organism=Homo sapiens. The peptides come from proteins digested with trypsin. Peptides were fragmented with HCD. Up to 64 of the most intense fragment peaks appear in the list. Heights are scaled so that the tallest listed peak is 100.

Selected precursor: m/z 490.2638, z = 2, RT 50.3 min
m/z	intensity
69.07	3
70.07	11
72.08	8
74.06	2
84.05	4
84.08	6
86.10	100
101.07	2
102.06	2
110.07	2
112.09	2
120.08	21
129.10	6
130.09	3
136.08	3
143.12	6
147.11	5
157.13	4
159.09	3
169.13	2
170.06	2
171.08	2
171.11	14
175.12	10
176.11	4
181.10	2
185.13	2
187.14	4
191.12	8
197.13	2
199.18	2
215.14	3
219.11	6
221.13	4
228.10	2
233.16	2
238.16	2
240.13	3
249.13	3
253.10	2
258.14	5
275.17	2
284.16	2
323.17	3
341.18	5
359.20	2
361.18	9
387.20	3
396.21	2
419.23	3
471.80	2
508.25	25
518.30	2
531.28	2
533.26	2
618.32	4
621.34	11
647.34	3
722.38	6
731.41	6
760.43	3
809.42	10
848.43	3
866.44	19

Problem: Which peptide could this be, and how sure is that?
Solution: IGSTIFGER [99%]

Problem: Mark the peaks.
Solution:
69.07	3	none
70.07	11	none
72.08	8	none
74.06	2	immonium T
84.05	4	immonium E-H2O
84.08	6	none
86.10	100	immonium L/I
101.07	2	none
102.06	2	immonium E
110.07	2	none
112.09	2	immonium R-NH3
120.08	21	immonium F
129.10	6	none
130.09	3	none
136.08	3	none
143.12	6	a2
147.11	5	none
157.13	4	none
159.09	3	none
169.13	2	none
170.06	2	none
171.08	2	none
171.11	14	b2
175.12	10	y1
176.11	4	none
181.10	2	none
185.13	2	none
187.14	4	internal-TI-CO
191.12	8	none
197.13	2	internal-TI-H2O
199.18	2	none
215.14	3	internal-TI
219.11	6	none
221.13	4	none
228.10	2	none
233.16	2	none
238.16	2	none
240.13	3	b3-H2O
249.13	3	none
253.10	2	none
258.14	5	b3
275.17	2	none
284.16	2	none
323.17	3	none
341.18	5	b4-H2O
359.20	2	b4
361.18	9	y3
387.20	3	none
396.21	2	y7-H2O 2+
419.23	3	internal-TIFG
471.80	2	none
508.25	25	y4
518.30	2	none
531.28	2	none
533.26	2	none
618.32	4	none
621.34	11	y5
647.34	3	none
722.38	6	y6
731.41	6	none
760.43	3	none
809.42	10	y7
848.43	3	y8-H2O
866.44	19	y8

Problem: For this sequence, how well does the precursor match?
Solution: Since the calculated m/z is 490.2640, the error works out to -0.4 ppm.